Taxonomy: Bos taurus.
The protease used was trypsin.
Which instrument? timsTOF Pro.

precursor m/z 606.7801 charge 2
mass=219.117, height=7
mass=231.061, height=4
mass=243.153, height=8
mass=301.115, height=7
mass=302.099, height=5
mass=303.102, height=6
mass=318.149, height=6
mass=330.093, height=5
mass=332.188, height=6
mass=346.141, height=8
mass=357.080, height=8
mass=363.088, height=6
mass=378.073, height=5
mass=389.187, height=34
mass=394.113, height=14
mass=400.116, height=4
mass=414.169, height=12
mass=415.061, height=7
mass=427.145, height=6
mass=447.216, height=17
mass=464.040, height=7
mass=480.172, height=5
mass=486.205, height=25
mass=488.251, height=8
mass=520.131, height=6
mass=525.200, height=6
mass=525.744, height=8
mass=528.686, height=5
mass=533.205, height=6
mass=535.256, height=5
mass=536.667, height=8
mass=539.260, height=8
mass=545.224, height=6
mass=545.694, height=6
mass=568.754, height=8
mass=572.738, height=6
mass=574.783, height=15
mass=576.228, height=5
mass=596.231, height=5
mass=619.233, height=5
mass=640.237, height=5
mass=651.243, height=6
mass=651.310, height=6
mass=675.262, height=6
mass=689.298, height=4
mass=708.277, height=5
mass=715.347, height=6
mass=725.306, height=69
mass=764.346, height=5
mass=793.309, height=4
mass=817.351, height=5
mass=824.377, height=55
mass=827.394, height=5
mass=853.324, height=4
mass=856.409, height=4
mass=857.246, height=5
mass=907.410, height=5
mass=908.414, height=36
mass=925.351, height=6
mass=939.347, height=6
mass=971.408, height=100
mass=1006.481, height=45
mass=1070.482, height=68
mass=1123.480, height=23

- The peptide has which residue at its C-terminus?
  Lysine, K.

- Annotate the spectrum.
  231.061 [internal DD] | 301.115 [internal DAN] | 302.099 [internal DDA] | 318.149 [internal AVM[Oxidation]] | 332.188 [y3] | 389.187 [b4] | 447.216 [y4] | 486.205 [y8^2+] | 488.251 [b5] | 525.200 [internal M[Oxidation]VYD] | 545.224 [y5-NH3] | 574.783 [prec-CH4SO^2+] | 651.310 [b6] | 708.277 [y6-NH3] | 725.306 [y6] | 824.377 [y7] | 907.410 [y8-CH4SO] | 971.408 [y8] | 1006.481 [y9-CH4SO] | 1070.482 [y9] | 1123.480 [y10-H2O]

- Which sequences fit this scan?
  #1 AAVM[Oxidation]VYDDANK (99%)

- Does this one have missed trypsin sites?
  Missed sites: 0.

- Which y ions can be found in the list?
  y3, y4, y6, y7, y8 and y9.

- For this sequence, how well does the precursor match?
  Calculated m/z 606.7819 implies an error of -3.0 ppm.